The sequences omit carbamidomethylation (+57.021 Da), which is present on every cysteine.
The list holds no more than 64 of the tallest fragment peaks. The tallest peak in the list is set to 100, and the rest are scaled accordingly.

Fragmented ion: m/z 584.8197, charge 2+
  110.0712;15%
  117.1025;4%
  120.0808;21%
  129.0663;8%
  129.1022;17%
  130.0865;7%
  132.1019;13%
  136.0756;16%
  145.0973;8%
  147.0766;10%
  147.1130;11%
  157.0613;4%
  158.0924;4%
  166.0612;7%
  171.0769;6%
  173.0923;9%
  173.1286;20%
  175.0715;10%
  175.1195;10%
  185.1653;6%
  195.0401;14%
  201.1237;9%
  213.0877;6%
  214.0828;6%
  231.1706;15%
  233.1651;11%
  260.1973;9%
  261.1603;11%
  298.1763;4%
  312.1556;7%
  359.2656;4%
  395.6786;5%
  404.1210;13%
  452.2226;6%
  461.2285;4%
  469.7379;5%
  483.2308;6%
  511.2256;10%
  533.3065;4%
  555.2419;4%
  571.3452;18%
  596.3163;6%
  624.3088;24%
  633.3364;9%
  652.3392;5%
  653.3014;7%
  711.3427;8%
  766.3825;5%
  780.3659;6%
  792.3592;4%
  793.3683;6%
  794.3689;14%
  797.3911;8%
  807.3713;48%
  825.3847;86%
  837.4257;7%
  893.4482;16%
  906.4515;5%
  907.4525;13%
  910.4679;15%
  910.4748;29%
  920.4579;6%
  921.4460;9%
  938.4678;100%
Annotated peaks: 110.0712 H immonium | 132.1019 y1 | 145.0973 a2 | 173.0923 b2 | 173.1286 internal LS-CO | 201.1237 internal LS | 231.1706 y2 | 452.2226 internal NSHL | 461.2285 b9-NH3++ | 469.7379 b9++ | 483.2308 a5 | 511.2256 b5 | 596.3163 a6 | 624.3088 b6 | 711.3427 b7 | 797.3911 a8 | 807.3713 b8-H2O | 825.3847 b8 | 910.4748 a9 | 920.4579 b9-H2O | 921.4460 b9-NH3 | 938.4678 b9
Ranked matches:
1. TANSHLSNLVL (confidence 99%)
Modified residues: none
Chemical formula: C50H85N15O17
Monoisotopic mass: 1167.6248 Da
Mass error: +0.1 ppm
Matched intensity: 55%
Bond coverage: 7 of 10
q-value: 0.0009
Observed mass: 1167.625 Da
Peptide ends: one end was not made by the enzyme
Order not shown by the fragments: T1-A2, N3-H5

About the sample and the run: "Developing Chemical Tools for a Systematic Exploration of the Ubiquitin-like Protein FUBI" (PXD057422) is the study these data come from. Species sampled: Homo sapiens. Enzymatic digestion was performed using trypsin. The data come from Orbitrap Exploris 480. The software merged each recognised isotope cluster into one peak at charge 1.